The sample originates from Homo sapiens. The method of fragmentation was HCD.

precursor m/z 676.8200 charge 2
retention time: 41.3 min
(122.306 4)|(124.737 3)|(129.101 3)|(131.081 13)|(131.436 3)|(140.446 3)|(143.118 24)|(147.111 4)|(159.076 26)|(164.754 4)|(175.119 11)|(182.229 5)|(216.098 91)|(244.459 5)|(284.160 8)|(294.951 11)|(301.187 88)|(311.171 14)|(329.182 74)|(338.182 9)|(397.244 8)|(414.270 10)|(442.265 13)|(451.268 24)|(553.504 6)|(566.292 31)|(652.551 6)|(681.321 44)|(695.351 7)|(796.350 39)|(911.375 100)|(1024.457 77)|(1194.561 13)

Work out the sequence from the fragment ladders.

For precursor m/z 676.8200 and charge 2+: neutral mass 1351.625 Da.

y series (read from the C-terminus; start 19.018, water plus a proton):
y1 175.119: +156.101 = R
y2 338.182: +163.063 = Y
y3 451.268: +113.086 = L/I
y4 566.292: +115.024 = D
y5 681.321: +115.029 = perhaps D
y6 796.350: +115.029 = D
y7 911.375: +115.025 = D
y8 1024.457: +113.082 = L/I
y10 1194.561: +170.104 = a gap that may be A + V, or G + L/I (this step gives no order)
From the last y ion to the whole peptide (MH+): 158.07 = a gap that may be A + S, or G + T (this step gives no order)

Reading from the N-terminal end, the b series starts at a proton (1.007):
b2 159.076: +158.069 = a gap that may be A + S, or G + T (this step gives no order)
b3 216.098: +57.022 = G
b4 329.182: +113.084 = L/I
b5 442.265: +113.083 = L/I

Sequence with mass gaps: <158.069>GLLDD<115.029>DLYR. Mass does not tell L from I, so L stands for either.

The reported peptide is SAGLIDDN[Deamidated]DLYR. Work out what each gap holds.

158.069: SA, 158.069 by calculation
115.029: N[Deamidated], 115.027 by calculation
Whole peptide: calculated 1351.626 Da, measured 1351.625.

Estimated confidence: 0.99
Ion assignments:
- a2, 131.081
- b2, 159.076
- y1, 175.119
- b3, 216.098
- a4, 301.187
- b4-H2O, 311.171
- b4, 329.182
- y2, 338.182
- a5, 414.270
- b5, 442.265
- y3, 451.268
- y4, 566.292
- y5, 681.321
- y6, 796.350
- y7, 911.375
- y8, 1024.457
- y10, 1194.561